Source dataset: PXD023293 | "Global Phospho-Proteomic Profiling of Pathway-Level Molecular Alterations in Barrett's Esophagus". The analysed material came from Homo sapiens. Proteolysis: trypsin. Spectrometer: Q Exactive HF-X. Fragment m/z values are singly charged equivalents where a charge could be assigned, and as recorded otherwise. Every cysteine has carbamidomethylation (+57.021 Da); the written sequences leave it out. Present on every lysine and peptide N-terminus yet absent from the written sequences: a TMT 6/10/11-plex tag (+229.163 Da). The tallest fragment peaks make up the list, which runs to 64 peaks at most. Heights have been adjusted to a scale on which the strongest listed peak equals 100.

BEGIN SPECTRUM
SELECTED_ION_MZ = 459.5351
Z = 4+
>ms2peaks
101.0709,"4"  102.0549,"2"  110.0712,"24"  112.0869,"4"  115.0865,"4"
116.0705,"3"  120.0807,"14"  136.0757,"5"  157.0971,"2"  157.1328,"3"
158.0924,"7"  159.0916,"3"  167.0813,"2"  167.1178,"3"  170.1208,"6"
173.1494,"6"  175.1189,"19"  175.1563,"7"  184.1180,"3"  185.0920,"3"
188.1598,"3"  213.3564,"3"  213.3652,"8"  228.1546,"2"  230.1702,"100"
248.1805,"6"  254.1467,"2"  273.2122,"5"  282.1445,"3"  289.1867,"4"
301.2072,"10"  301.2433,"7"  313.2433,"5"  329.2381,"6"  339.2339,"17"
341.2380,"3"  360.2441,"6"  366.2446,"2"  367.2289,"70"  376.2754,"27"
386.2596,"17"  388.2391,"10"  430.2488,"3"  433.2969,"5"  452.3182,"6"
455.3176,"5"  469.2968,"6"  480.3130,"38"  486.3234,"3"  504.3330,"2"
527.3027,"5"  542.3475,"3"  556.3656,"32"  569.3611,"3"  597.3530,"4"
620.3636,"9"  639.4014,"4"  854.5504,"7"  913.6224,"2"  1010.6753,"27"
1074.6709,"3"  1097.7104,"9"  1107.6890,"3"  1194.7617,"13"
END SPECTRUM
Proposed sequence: HLPPSPKPM[+15.9949]K
Certainty: 0.75
Alternatives: HLPPSPKP[+15.9949]MK (0.20)
These differ only in where the modification sits.
Species: Homo sapiens
Measured neutral mass: 1834.111 Da
Labelled peaks (first sequence): 376.2754 (y1) | 620.3636 (y3) | 1074.6709 (y5) | 367.2289 (b1) | 184.1180 (b1++) | 480.3130 (b2) | 289.1867 (b3++) | 556.3656 (y3-CH4SO) | 913.6224 (y4-CH4SO) | 1010.6753 (y5-CH4SO) | 1097.7104 (y6-CH4SO) | 1194.7617 (y7-CH4SO) | 339.2339 (a1) | 452.3182 (a2) | 282.1445 (internal PPS) | 542.3475 (internal SPK) | 639.4014 (internal PSPK) | 110.0712 (imm. H) | 230.1702 (tag ion)